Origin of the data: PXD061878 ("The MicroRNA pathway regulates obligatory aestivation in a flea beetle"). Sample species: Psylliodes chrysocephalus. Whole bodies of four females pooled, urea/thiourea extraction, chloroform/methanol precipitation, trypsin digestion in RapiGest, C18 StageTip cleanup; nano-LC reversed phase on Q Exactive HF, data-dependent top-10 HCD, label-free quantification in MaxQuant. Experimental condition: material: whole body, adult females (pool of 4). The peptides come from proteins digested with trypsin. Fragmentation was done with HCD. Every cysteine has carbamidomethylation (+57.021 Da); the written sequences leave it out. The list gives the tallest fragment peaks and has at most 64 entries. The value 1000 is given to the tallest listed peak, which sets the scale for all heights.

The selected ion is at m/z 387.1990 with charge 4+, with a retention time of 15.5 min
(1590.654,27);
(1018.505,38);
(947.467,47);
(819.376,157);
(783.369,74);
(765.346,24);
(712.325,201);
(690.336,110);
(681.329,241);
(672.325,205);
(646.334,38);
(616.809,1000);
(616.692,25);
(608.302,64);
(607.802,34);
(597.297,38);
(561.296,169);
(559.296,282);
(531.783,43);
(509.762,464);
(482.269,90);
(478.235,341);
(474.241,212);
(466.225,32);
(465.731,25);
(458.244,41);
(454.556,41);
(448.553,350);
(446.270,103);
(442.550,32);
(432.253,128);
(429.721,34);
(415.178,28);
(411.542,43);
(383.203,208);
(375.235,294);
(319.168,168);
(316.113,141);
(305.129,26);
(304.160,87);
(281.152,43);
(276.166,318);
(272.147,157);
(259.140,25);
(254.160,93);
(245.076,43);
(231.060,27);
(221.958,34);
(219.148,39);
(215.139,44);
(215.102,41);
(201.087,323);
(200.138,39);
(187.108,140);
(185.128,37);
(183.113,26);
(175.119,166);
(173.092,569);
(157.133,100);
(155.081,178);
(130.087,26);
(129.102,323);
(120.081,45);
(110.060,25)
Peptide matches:
- IAEDVAKEEEKER, 99%
Modified residues: none
Molecular formula: C64H108N18O26
Calculated monoisotopic mass: 1544.7682 Da
Precursor error: -0.9 ppm
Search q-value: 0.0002
Protein match: Ferritin (PSYICH_LOCUS2826, A0A9P0CJ53)
Species: Psylliodes chrysocephalus
Assigned peaks: a2 157.13 | internal AE-CO 173.09 | y1 175.12 | b2 185.13 | internal DV-CO 187.11 | internal AK 200.14 | internal AE 201.09 | internal DV 215.10 | internal ED 245.08 | y4-H2O++ 272.15 | y4++ 281.15 | y2 304.16 | internal AED 316.11 | y10+++ 411.54 | internal AEDV 415.18 | y3 432.25 | y11+++ 454.56 | y7-NH3++ 465.73 | y7++ 474.24 | y12+++ 478.24 | y8++ 509.76 | y9++ 559.30 | y4 561.30 | y10-H2O++ 607.80 | y10-NH3++ 608.30 | y10++ 616.81 | y5-H2O 672.33 | y11++ 681.33 | y5 690.34 | y6 819.38 | y7 947.47 | y8 1018.51
Probably mixed in: RPEVDDAVTR (3+, m/z 386.53): b2 254.16 | y2 276.17 | y3 375.24 | b3 383.20 | y4 446.27 | b4 482.27 | b5 597.30 | b6 712.33